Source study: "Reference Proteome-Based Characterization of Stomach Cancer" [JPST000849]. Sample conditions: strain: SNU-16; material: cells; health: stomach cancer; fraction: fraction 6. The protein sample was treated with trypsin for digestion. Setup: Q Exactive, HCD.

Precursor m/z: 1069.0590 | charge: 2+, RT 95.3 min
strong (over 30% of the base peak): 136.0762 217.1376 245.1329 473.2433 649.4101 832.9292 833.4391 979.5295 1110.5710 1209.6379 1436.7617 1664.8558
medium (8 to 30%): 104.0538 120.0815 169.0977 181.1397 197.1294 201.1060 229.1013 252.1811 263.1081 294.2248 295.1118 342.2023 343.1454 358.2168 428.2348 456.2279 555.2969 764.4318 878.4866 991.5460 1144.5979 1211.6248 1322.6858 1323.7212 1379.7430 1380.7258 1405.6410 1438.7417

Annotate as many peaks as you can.
- y11, 1209.6379
- a2, 217.1376
- b2, 245.1329
- y10, 1110.5710
- y16, 1664.8558
- y6, 649.4101
- y14, 1436.7617
- y9, 979.5295
- y16^2+, 832.9292
- b4, 473.2433
- y1, 181.1397
- y13, 1379.7430
- y8, 878.4866
- imm(M), 104.0538
- internal PMGGI, 456.2279
- internal PM, 229.1013
- y7, 764.4318
- internal PMGG, 343.1454
- internal LLD, 342.2023
- internal PM-CO, 201.1060
- internal PMGGIV, 555.2969
- b3, 358.2168
- y2, 294.2248

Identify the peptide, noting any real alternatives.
{"MLLDPMGGIVMTNDGNAILR[Label:13C(6)]": "90%"}

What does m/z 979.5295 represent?
m/z 979.5295 is labelled y9, which refers to the last 9 residues (TNDGNAILR), charge 1+.

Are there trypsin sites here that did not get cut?
There are none.